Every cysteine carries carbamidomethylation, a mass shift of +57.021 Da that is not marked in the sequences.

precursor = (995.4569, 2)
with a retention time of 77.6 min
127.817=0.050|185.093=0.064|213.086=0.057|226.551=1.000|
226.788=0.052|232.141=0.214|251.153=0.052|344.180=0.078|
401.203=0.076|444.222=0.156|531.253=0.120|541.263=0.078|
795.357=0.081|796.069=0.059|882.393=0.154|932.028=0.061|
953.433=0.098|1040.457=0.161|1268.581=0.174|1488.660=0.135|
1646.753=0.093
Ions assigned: 185.093 = int(SP), 213.086 = b2-H2O, 232.141 = y2, 344.180 = b3, 401.203 = b4, 444.222 = y4, 531.253 = y5, 541.263 = b6-H2O, 795.357 = y7, 882.393 = y8, 953.433 = y9, 1040.457 = y10, 1268.581 = y12, 1488.660 = y14, 1646.753 = y16
Interpretation: [Acetyl]-TSIGTGYDLSASTYSPDGR (99%)
Modifications: acetylation on the N-terminus
Monoisotopic mass: 1988.8963 Da
Precursor mass error: +1.5 ppm
Bond coverage: 11 of 18
Residues whose order the peaks leave open: T1-I3, G6-Y7, D8-L9, T13-Y14, P16-D17, G18-R19

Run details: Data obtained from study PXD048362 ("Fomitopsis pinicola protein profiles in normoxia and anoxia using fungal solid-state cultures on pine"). The biological material was derived from Fomitopsis pinicola. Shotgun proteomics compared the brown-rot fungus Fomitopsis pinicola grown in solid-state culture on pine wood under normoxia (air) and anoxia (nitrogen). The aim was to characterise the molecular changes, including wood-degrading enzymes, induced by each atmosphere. Enzyme used for proteolysis: trypsin. For these measurements the instrument was Orbitrap Exploris 480.